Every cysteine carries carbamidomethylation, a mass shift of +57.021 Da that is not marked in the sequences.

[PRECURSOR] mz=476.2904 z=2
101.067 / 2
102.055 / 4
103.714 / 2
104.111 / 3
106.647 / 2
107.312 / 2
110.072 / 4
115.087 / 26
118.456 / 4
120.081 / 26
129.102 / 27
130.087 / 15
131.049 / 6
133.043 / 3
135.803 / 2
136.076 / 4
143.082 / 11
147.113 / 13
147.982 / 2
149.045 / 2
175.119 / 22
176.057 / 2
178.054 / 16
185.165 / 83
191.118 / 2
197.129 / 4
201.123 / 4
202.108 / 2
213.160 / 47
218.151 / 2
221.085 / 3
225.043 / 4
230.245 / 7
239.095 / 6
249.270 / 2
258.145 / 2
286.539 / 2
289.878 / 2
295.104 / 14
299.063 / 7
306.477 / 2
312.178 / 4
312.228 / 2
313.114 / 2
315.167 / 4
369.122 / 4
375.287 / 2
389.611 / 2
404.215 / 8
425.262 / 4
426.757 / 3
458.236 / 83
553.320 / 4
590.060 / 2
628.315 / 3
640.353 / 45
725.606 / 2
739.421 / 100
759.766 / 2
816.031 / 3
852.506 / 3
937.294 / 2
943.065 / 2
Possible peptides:
1. IVVSGAHLR 0.85
Modifications: none | Calculated mass: 950.5661 Da | Intensity explained: 46% | Bond coverage: 5 of 8 | Taxon: Mus musculus | Precursor neutral mass: 950.566 Da | Order not shown by the fragments: I1-V2, G5-A6, H7-L8
Explained peaks: 175.119 = y1 | 425.262 = y3 | 553.320 = y5 | 640.353 = y6 | 739.421 = y7 | 213.160 = b2 | 312.228 = b3 | 185.165 = a2 | 315.167 = VSGA internal | 110.072 = imm. H

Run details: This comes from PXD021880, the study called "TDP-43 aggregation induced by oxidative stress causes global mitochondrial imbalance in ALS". The specimen is from Mus musculus. The proteins underwent trypsin digestion. Data were collected on Q Exactive HF. Charge deconvolution was applied to those fragments whose charge was readable.